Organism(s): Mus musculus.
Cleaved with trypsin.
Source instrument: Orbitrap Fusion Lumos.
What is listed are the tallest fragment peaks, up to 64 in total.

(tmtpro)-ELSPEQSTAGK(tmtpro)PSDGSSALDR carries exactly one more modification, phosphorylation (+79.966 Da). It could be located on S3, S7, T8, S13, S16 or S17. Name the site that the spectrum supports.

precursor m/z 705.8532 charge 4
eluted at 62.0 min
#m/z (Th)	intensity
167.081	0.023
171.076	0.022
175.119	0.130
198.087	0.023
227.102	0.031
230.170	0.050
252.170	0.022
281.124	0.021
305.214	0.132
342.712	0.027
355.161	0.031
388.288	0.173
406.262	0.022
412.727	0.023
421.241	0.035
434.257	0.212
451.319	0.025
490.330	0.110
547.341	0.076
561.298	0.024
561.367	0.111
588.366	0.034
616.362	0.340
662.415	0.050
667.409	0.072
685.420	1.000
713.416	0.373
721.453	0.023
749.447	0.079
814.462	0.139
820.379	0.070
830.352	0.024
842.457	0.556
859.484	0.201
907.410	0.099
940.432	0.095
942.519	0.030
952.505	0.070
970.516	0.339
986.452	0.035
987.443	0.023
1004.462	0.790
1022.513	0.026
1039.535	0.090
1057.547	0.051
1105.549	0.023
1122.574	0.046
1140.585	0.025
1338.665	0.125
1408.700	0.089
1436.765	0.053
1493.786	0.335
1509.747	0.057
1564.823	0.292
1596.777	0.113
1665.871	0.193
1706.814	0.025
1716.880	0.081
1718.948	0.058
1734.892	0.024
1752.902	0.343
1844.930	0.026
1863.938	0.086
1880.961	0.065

b(5) at 940.432, y(15) at 1752.902 and y(16) at 1880.961 will fit S3 but will not fit S7. Compatible with b(5) at 940.432, y(14) at 1665.871 and y(15) at 1752.902: S3. Not compatible: T8. The ion evidence from y(10) at 1004.462, y(12) at 1493.786 and y(15) at 1752.902 matches a modified S3 and not a modification on S13. The modification resides on S3; written in full, (tmtpro)-ELS(ph)PEQSTAGK(tmtpro)PSDGSSALDR.

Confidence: 0.99
Fragment ions:
| m/z | ion |
|---|---|
| 175.119 | y(1) |
| 227.102 | internal PE |
| 305.214 | tag ion |
| 355.161 | internal PEQ |
| 406.262 | a(1) |
| 434.257 | b(1) |
| 490.330 | internal GK(tmtpro) |
| 547.341 | b(2) |
| 561.298 | y(5) |
| 561.367 | internal AGK(tmtpro) |
| 616.362 | b(3)-H3PO4 |
| 662.415 | internal TAGK(tmtpro) |
| 713.416 | b(4)-H3PO4 |
| 820.379 | y(8) |
| 842.457 | b(5)-H3PO4 |
| 907.410 | y(9) |
| 940.432 | b(5) |
| 970.516 | b(6)-H3PO4 |
| 986.452 | y(10)-H2O |
| 987.443 | y(10)-NH3 |
| 1004.462 | y(10) |
| 1057.547 | b(7)-H3PO4 |
| 1436.765 | y(11) |
| 1493.786 | y(12) |
| 1564.823 | y(13) |
| 1665.871 | y(14) |
| 1718.948 | b(11)-H3PO4 |
| 1734.892 | y(15)-H2O |
| 1752.902 | y(15) |
| 1863.938 | y(16)-NH3 |
| 1880.961 | y(16) |